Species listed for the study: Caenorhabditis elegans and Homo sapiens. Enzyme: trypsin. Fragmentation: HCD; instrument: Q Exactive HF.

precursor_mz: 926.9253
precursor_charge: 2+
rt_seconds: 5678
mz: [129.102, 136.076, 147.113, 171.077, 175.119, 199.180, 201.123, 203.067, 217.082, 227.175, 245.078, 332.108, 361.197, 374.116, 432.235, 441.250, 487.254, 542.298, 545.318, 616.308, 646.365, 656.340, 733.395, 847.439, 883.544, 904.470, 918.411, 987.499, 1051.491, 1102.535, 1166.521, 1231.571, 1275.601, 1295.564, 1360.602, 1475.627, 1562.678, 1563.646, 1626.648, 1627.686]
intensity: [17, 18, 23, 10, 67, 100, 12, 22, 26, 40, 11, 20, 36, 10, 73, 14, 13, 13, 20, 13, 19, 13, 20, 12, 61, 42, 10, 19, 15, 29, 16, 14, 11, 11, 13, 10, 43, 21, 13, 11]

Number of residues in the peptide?
Peptide length = 16 residues.

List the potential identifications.
* LISDEEDM(+15.99)GNSTIAWR	99%

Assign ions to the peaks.
199.18 a2 | 432.24 y3 | 175.12 y1 | 904.47 y8 | 227.18 b2 | 361.20 y2 | 217.08 int(DE-CO) | 203.07 int(SD) | 545.32 y4 | 332.11 int(SDE) | 733.40 y6 | 987.50 y9-CH4SO | 646.37 y5 | 1166.52 y10 | 1051.49 y9 | 1231.57 y11-CH4SO | 1626.65 y14 | 1360.60 y12-CH4SO | 847.44 y7 | 201.12 int(IS) | 245.08 int(DE) | 1295.56 y11 | 918.41 p-NH3(2+) | 374.12 int(DEE) | 1475.63 b14-NH3